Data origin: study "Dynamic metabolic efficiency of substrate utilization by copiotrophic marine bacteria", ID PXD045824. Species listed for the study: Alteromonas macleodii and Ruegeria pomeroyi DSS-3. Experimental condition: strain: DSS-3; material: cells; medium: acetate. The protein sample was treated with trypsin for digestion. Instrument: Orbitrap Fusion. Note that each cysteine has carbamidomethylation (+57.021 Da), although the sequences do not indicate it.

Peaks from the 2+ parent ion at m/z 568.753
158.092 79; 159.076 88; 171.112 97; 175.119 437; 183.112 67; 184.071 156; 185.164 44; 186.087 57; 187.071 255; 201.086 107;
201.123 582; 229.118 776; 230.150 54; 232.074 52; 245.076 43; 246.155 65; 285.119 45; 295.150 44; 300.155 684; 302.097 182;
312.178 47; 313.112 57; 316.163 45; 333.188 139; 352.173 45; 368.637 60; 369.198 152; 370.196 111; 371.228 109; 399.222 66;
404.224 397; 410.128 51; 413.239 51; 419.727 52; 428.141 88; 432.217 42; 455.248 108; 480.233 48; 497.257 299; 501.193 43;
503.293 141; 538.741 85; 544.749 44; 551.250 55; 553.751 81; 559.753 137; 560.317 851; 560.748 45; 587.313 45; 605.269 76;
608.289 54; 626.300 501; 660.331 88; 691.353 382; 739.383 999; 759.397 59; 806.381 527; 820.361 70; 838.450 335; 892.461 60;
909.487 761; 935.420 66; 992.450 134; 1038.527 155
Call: GSGEDMGVASAR
Certainty: very strong
Mods: none; Elemental formula: C43H73N15O19S; Calculated monoisotopic mass: 1135.4928 Da; Share of listed intensity explained: 33%; Source protein: Branched-chain-amino-acid aminotransferase (ilvE, Q5LX36); Neutral mass: 1135.491 Da; Order not fixed by the main ion series: G1-S2
Labelled peaks:
mz,ion
175.12,y1 +R
246.16,y2 +A
333.19,y3 +S
404.22,y4 +A
503.29,y5 +V
560.32,y6 +G
691.35,y7 +M
806.38,y8 +D
935.42,y9 +E
992.45,y10 +G
158.09,y1-NH3
316.16,y3-NH3
184.07,b3-H2O
313.11,b4-H2O
428.14,b5-H2O
559.75,parent-H2O++
302.10,internal-GED